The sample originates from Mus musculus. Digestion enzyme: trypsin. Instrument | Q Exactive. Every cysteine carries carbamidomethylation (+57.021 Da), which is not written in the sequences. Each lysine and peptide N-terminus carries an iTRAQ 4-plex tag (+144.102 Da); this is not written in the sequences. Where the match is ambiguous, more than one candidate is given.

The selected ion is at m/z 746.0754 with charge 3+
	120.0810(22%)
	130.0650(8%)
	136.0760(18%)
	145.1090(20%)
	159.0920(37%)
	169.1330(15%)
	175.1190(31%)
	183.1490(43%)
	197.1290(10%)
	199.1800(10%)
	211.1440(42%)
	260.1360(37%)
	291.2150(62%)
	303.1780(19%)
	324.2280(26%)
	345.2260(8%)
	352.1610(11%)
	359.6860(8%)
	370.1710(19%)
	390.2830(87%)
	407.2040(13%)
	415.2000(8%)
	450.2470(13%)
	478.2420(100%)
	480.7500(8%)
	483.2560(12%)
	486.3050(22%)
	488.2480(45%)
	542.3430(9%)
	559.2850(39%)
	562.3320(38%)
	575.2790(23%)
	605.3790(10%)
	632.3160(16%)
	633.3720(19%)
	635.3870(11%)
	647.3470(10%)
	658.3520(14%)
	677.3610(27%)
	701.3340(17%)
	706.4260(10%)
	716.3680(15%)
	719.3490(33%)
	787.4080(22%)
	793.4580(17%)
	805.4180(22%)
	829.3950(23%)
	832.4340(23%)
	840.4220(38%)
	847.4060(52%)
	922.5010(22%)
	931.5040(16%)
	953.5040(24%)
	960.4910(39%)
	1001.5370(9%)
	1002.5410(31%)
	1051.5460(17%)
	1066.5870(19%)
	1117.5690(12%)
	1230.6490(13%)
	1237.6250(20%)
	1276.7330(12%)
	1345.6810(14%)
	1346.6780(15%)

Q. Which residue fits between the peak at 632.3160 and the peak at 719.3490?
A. Subtraction gives 87.0330, which matches the residue mass of serine (S) (87.0320).

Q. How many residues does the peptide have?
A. It has 18 residues.

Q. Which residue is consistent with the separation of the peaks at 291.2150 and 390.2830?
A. A residue mass of 99.0684, that of valine (V), matches the observed gap of 99.0680.

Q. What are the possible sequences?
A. DFAPGSQLPILLYDGDVK [near certain]

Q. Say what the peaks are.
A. {"478.2420": "b3", "390.2830": "y2", "291.2150": "y1", "847.4060": "b7", "183.1490": "LP-CO internal", "211.1440": "LP internal", "960.4910": "b8", "840.4220": "y6", "562.3320": "y4", "260.1360": "b1", "719.3490": "b6", "677.3610": "y5", "324.2280": "LPI internal", "953.5040": "y7", "829.3950": "b7-H2O", "120.0810": "imm(F)", "145.1090": "intact tag", "370.1710": "PGSQ internal", "1066.5870": "y8", "136.0760": "imm(Y)", "701.3340": "b6-H2O", "632.3160": "b5", "407.2040": "b2", "450.2470": "a3", "483.2560": "PGSQL internal", "1276.7330": "y10"}

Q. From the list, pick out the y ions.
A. y1, y2, y4, y5, y6, y7, y8 and y10.